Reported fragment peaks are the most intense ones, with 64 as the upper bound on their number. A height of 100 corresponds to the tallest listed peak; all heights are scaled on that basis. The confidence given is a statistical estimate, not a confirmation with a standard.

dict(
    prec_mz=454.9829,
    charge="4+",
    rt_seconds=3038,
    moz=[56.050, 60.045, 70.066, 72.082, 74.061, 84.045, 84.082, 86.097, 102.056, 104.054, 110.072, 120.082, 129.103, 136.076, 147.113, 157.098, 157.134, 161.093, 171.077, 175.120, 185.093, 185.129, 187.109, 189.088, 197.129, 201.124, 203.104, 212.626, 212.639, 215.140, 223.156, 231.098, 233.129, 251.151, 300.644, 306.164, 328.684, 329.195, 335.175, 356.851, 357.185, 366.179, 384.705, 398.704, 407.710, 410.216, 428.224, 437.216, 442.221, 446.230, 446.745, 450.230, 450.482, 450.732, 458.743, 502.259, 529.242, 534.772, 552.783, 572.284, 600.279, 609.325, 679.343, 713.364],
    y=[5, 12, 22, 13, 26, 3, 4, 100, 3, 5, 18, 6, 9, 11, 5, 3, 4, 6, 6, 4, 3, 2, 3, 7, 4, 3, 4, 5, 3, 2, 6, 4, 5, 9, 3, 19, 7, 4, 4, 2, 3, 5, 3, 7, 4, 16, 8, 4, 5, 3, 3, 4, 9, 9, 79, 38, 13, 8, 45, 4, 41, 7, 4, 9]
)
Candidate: HIDYALTSPYGGGRPGR
Posterior probability: 99%
Calculated mass: 1815.9016 Da; Precursor error: +0.5 ppm; Explained intensity: 83%; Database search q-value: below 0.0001; Protein match: Small subunit ribosomal protein S9 (CNAG_02331, J9VMN2); Measured neutral mass: 1815.902 Da; Order not fixed by the main ion series: H1-I2, G11-R14, P15-G16
Peak assignments:
y1: 175.120
y3: 329.195
y7 2+: 328.684
y8 2+: 410.216
y9 2+: 458.743
y9 3+: 306.164
y10 2+: 502.259
y10 3+: 335.175
y11 2+: 552.783
y12 2+: 609.325
b2: 251.151
b3: 366.179
b4: 529.242
b5: 600.279
b5 2+: 300.644
b6: 713.364
b6 2+: 357.185
b7 2+: 407.710
y9-NH3 2+: 450.230
b7-H2O 2+: 398.704
b8-H2O 2+: 442.221
b10-H2O 2+: 572.284
a2: 223.156
precursor-H2O 4+: 450.482
precursor-NH3 4+: 450.732
internal SP-CO: 157.098
internal AL-CO: 157.134
internal TS-CO: 161.093
internal TS-H2O: 171.077
internal SP: 185.093
internal AL: 185.129
internal TS: 189.088
internal LT-H2O: 197.129
internal LT: 215.140
imm(S): 60.045
imm(P): 70.066
imm(T): 74.061
imm(L/I): 86.097
imm(H): 110.072
imm(Y): 136.076

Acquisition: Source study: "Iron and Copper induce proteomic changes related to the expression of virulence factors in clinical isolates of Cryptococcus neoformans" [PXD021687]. Sample species: Cryptococcus neoformans VNI. Conditions of this sample: strain: clinical isolate 2807 (VNI); material: cytoplasmic protein extract of yeast cells; medium: minimal medium. Protein digestion was performed with trypsin. Analysis was carried out on Q Exactive HF.